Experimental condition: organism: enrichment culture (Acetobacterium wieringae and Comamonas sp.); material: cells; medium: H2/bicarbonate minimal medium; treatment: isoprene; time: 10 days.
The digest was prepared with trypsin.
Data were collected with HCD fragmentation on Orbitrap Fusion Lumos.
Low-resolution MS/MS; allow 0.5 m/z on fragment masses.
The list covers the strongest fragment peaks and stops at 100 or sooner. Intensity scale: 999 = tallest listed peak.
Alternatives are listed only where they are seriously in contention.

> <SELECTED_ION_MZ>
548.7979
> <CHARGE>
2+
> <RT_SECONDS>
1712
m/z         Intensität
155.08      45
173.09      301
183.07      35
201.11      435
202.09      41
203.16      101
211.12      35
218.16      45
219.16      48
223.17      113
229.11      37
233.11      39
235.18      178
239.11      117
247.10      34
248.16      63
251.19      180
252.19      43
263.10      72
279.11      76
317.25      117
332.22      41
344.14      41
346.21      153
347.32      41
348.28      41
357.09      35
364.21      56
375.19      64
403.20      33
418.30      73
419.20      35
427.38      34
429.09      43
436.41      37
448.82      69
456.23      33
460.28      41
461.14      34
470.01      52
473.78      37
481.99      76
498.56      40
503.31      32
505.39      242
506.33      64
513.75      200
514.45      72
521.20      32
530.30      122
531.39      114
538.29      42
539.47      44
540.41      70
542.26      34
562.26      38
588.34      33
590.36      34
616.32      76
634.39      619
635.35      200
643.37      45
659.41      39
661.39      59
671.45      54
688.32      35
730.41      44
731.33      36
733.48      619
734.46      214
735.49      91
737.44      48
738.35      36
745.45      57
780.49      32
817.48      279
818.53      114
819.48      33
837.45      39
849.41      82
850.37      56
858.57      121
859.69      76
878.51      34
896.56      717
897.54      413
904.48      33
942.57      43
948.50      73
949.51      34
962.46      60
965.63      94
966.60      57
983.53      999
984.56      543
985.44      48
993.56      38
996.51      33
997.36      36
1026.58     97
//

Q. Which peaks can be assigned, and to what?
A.
  173.09 a2
  183.07 b2-H2O
  201.11 b2
  317.25 y3
  346.21 b3-H2O
  364.21 b3
  418.30 y4
  505.39 y5
  506.33 y5 M+1
  616.32 y6-H2O
  634.39 y6
  635.35 y6 M+1
  661.39 b6-H2O
  733.48 y7
  734.46 y7 M+1
  780.49 b7
  837.45 b8
  878.51 y8-H2O
  896.56 y8
  897.54 y8 M+1
  965.63 y9-H2O
  983.53 y9
  984.56 y9 M+1

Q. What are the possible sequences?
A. ISYVESTGIK - 0.99

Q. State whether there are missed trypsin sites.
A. There are none.

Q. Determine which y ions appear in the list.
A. y3, y4, y5, y6, y7, y8 and y9.

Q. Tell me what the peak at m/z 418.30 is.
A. The signal at m/z 418.30 is annotated y4: the last 4 residues (TGIK), charge 1+.

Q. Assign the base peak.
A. m/z 983.53 is y9: the last 9 residues (SYVESTGIK), charge 1+.